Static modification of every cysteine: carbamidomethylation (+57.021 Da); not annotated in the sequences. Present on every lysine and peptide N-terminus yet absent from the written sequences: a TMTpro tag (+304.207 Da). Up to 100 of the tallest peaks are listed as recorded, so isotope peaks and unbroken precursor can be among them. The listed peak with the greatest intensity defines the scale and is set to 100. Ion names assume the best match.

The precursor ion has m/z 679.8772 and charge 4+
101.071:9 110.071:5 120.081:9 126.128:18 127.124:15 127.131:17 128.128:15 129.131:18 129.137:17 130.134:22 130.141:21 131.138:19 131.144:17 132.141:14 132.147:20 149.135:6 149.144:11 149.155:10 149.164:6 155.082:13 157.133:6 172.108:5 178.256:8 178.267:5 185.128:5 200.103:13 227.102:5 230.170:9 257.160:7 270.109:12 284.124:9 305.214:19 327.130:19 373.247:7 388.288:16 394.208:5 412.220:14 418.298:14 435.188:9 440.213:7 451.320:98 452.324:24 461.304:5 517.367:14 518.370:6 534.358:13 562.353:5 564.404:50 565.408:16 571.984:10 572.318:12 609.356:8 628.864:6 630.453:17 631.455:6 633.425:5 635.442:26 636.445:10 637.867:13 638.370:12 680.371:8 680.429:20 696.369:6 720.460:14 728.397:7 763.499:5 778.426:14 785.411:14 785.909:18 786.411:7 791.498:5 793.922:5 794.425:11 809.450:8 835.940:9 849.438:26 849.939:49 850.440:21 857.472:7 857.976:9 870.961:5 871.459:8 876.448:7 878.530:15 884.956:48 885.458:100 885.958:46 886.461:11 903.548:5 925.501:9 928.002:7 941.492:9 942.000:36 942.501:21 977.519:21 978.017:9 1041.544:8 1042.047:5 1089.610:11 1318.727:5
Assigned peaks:
- 451.320: y(1) +K
- 564.404: y(2) +I
- 635.442: y(3) +A
- 763.499: y(4) +Q
- 418.298: b(1) +I
- 517.367: b(2) +V
- 630.453: b(3) +I
- 903.548: b(6) +TGD
- 1089.610: b(8) +AD
- 785.411: b(12)^2
- 849.438: b(13)^2 +Q
- 884.956: b(14)^2 +A
- 941.492: b(15)^2 +L
- 876.448: b(14)-NH3^2
- 101.071: immonium Q
- 110.071: immonium H
- 305.214: intact tag
- 126.128: reporter ion
- 127.124: reporter ion
- 127.131: reporter ion
- 128.128: reporter ion
- 129.131: reporter ion
- 129.137: reporter ion
- 130.134: reporter ion
- 130.141: reporter ion
- 131.138: reporter ion
- 131.144: reporter ion
- 132.141: reporter ion
- 132.147: reporter ion
- 452.324: y(1) iso1
- 518.370: b(2) iso1
- 565.408: y(2) iso1
- 631.455: b(3) iso1
- 636.445: y(3) iso1
- 785.909: b(12)^2 iso1
- 786.411: b(12)^2 iso2
- 849.939: b(13)^2 iso1
- 850.440: b(13)^2 iso2
- 885.458: b(14)^2 iso1
- 885.958: b(14)^2 iso2
- 886.461: b(14)^2 iso3
- 942.000: b(15)^2 iso1
- 942.501: b(15)^2 iso2
Candidate: IVITGDADIDHDQALAQAIK via the M+1 peak
Confidence: tentative
Close rivals: IVITGDADIDHDQ(+0.98)ALAQAIK [speculative]; IVITGDADIDHDQALAQ(+0.98)AIK [speculative]
Measured neutral mass: 2715.480 Da (M+1 peak)

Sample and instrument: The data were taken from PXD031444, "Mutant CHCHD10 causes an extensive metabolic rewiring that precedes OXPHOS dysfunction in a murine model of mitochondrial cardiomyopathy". The biological source of the sample is Mus musculus. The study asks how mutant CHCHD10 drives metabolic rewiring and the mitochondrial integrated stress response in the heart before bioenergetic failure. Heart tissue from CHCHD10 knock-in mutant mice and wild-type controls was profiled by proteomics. Recorded for this sample: material: heart. Enzymatic digestion was performed using trypsin. Instrument and fragmentation method: Orbitrap Fusion Lumos, HCD.